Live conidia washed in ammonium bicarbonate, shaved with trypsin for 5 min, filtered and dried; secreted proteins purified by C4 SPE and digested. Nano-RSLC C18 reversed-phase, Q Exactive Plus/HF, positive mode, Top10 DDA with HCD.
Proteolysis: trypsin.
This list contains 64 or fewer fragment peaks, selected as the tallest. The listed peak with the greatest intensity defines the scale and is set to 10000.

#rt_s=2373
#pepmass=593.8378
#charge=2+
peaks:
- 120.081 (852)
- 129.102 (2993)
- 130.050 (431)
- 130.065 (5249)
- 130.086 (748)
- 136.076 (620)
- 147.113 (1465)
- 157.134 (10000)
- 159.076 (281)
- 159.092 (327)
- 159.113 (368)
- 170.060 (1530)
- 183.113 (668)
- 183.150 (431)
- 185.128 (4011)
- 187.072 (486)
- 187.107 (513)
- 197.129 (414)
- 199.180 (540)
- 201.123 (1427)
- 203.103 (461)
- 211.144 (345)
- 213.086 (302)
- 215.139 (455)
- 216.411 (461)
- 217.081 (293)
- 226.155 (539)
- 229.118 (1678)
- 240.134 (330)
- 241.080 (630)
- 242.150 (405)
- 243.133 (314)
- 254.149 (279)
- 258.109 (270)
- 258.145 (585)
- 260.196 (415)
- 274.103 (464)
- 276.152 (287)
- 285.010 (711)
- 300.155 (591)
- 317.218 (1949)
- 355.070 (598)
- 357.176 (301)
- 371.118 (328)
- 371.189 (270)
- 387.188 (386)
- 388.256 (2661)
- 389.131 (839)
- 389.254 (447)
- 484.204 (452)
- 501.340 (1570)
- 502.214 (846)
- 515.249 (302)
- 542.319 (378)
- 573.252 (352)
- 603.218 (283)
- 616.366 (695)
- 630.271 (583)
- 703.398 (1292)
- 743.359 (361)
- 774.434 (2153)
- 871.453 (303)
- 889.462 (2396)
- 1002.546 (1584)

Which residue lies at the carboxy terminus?
K (lysine).

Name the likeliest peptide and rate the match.
AILDASDIAGLK
Certainty: firm, 99%

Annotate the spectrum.
129.102 [y1-H2O], 130.086 [y1-NH3], 147.113 [y1], 157.134 [a2], 159.076 [int. AS], 185.128 [b2], 187.072 [int. DA], 201.123 [int. LD-CO], 229.118 [int. LD], 242.150 [int. IAG], 260.196 [y2], 274.103 [int. DAS], 300.155 [int. LDA], 317.218 [y3], 357.176 [int. DIAG], 387.188 [int. LDAS], 388.256 [y4], 389.131 [int. DASD], 501.340 [y5], 616.366 [y6], 703.398 [y7], 774.434 [y8], 871.453 [y9-H2O], 889.462 [y9], 1002.546 [y10]

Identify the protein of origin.
Heat shock protein 70 (CC77DRAFT_1041439, A0A177DHZ7, Alternaria alternata), residues 154 to 165 (shared; other genes: 1).

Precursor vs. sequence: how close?
theoretical_mz=593.8375; error=+0.5 ppm.

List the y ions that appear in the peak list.
y1, y2, y3, y4, y5, y6, y7, y8, y9 and y10.